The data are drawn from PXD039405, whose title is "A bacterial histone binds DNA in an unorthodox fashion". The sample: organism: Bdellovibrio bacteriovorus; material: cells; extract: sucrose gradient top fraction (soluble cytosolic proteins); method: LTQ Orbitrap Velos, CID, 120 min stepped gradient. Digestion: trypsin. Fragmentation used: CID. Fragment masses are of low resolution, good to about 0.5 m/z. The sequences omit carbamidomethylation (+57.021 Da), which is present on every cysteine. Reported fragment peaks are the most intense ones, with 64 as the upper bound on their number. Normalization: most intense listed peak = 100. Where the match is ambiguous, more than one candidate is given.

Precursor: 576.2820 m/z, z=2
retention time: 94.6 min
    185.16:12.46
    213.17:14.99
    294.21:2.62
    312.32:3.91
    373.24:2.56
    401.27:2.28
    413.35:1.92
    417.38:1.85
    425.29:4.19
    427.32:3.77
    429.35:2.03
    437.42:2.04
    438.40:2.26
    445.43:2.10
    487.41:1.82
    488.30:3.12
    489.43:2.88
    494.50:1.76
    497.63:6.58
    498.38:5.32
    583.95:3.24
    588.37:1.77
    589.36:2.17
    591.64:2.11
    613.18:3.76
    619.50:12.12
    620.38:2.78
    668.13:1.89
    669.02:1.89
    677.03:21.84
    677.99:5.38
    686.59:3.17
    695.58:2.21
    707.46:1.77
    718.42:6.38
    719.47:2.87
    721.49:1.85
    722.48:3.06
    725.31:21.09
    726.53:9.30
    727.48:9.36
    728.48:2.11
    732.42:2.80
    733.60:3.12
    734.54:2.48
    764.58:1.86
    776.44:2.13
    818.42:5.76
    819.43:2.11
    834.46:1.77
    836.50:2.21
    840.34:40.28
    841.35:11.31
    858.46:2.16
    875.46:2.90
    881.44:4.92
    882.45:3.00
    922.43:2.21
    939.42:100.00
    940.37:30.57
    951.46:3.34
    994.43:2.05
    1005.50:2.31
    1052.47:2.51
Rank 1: VIVDWNMM[Oxidation]K, 0.98
PTMs: oxidation on M8; Elemental formula: C51H82N12O14S2; Calculated monoisotopic mass: 1150.5515 Da; Explained intensity: 58%; Organism: Bdellovibrio bacteriovorus; Order not fixed by the main ion series: W5-N6
Peak assignments: y3 425.29, y5 725.31, y6 840.34, y7 939.42, y8 1052.47, b2 213.17, b3 312.32, b4 427.32, b6 727.48, b7 858.46, b8 1005.50, y7-NH3 922.43, a2 185.16, b6 isotope 728.48, y7 isotope 940.37